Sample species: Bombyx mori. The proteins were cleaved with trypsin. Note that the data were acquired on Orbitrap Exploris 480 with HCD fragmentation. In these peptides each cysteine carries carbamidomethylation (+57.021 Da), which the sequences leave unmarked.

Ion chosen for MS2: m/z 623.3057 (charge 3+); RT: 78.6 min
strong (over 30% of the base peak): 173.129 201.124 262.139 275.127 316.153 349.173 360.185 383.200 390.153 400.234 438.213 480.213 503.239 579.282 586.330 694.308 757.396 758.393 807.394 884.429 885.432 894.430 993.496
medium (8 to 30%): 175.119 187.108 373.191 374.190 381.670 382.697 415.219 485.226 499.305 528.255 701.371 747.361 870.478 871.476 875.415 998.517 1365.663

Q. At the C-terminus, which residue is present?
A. Lysine, written K.

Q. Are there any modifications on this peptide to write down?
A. Yes, modified as follows: deamidation on N2.

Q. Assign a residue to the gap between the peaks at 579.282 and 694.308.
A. The gap amounts to 115.026; the matching residue is aspartate (D) at residue mass 115.027.

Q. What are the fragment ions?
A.
VS internal: 187.108
a2: 201.124
y2: 262.139
HH internal: 275.127
SID internal: 316.153
y3: 349.173
N[Deamidated]HH internal: 390.153
VSID internal: 415.219
b7 2+: 438.213
y4: 480.213
b4-H2O: 485.226
b4: 503.239
y5: 579.282
y6: 694.308
b6: 747.361
y7: 807.394
b7: 875.415
y8: 894.430
y9: 993.496
y12: 1365.663

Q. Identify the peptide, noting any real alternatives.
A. {"LN[Deamidated]HHPFQVSIDVMSDK": 0.95}